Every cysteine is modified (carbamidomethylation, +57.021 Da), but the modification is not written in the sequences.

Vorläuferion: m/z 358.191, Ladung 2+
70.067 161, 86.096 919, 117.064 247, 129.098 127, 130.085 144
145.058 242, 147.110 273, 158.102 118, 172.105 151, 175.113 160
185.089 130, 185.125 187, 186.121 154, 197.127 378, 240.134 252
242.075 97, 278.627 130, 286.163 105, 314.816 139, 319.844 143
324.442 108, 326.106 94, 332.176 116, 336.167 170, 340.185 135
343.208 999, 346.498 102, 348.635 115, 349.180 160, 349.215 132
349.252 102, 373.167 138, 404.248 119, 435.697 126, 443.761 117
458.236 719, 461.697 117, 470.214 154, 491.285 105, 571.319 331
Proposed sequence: GSIDPAR
Match confidence: moderate
Observed mass: 714.367 Da
Peak identities:
343.208: y3
86.096: imm L/I
458.236: y4
571.319: y5
240.134: b3-H2O
117.064: a2
145.058: b2
70.067: imm P
373.167: b4
286.163: y5++

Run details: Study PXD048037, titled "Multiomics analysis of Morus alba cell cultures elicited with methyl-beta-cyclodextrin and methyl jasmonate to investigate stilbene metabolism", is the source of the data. The origin of the sample is Morus alba. Conditions of this sample: material: suspension culture cells; extract: total protein, phenol extraction, tryptic digest. The proteins were cleaved with trypsin. Instrument: 6550 iFunnel Q-TOF LC/MS (fragmentation by CID).